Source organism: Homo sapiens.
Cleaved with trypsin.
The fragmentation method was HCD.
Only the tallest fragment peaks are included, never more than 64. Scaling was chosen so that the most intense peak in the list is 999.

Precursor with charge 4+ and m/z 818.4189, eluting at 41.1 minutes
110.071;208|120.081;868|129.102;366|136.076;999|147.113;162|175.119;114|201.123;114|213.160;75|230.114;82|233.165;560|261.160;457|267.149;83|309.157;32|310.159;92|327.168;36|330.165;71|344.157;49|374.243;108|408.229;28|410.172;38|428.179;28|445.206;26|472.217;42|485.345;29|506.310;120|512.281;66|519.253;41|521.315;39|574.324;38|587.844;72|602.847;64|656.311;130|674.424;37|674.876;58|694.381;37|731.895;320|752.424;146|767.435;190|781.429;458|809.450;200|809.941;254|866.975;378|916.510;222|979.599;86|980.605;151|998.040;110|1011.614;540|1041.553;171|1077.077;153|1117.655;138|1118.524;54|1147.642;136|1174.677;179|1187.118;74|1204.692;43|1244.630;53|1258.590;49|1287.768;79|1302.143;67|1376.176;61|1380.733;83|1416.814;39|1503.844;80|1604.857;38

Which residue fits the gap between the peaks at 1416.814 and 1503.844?
The difference is 87.030, which corresponds to serine (S), residue mass 87.032.

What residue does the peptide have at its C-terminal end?
Lysine, written K.

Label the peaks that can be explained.
136.076 imm Y
120.081 imm F
233.165 a2
1011.614 y8
261.160 b2
866.975 y14^2
129.102 y1-H2O
916.510 y15^2
1174.677 y9
1041.553 y17^2
147.113 y1
1077.077 y18^2
752.424 y12^2
506.310 y8^2
201.123 internal-VT
998.040 y16^2
374.243 b3
230.114 internal-TQ
1503.844 y12
1287.768 y10
1187.118 y20^2
587.844 y9^2
330.165 internal-SEL
1302.143 y22^2
1118.524 b9
1244.630 y21^2
1258.590 b11-H2O
521.315 b4
1416.814 y11
410.172 internal-FFD
485.345 y4
408.229 internal-IFF

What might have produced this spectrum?
FLIFFDDGYASYVTQSELYPIC(+57.02)RPLKK, probability 99%

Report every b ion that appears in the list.
b2, b3, b4 and b9.

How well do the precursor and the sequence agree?
Error -0.2 ppm vs. calculated m/z 818.4191.